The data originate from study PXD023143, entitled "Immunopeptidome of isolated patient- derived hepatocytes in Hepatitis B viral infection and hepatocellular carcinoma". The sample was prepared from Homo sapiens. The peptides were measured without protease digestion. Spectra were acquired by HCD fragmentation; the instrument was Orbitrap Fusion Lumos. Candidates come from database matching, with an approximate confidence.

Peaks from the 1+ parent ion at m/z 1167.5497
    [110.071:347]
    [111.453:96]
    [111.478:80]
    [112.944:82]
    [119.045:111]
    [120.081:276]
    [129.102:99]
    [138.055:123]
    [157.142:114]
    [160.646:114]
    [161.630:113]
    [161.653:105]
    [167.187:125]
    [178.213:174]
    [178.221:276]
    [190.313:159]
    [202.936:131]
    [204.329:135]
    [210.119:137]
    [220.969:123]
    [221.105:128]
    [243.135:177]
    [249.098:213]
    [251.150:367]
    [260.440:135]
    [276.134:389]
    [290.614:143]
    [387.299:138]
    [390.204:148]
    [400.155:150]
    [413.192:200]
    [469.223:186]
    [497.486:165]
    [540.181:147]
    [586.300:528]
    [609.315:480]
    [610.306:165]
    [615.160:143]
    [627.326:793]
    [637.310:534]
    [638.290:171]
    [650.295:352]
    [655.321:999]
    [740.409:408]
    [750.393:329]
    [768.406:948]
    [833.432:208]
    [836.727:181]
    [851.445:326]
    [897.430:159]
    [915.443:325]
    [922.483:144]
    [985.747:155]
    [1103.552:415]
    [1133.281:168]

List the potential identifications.
EIFQHLM(+15.99)AY
Estimated confidence: confident, 99%

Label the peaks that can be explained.
y3	400.155
y5	650.295
b2	243.135
b3	390.204
b5	655.321
b6	768.406
b7	915.443
y5-CH4SO	586.300
b5-H2O	637.310
b5-NH3	638.290
b6-H2O	750.393
b7-CH4SO	851.445
b7-H2O	897.430
b8-CH4SO	922.483
a5	627.326
a6	740.409
parent-CH4SO	1103.552
int. FQH	413.192
int. HLM(+15.99)A	469.223
Imm-H	110.071
Imm-F	120.081

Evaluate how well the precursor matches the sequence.
m/z calculated: 1167.5503. Resulting error: -0.5 ppm.

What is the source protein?
Interferon-induced GTP-binding protein Mx1 (MX1, P20591), residues 576 to 584.

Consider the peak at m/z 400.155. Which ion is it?
For m/z 400.155, the assignment is y3: the last 3 residues (MAY), charge 1+.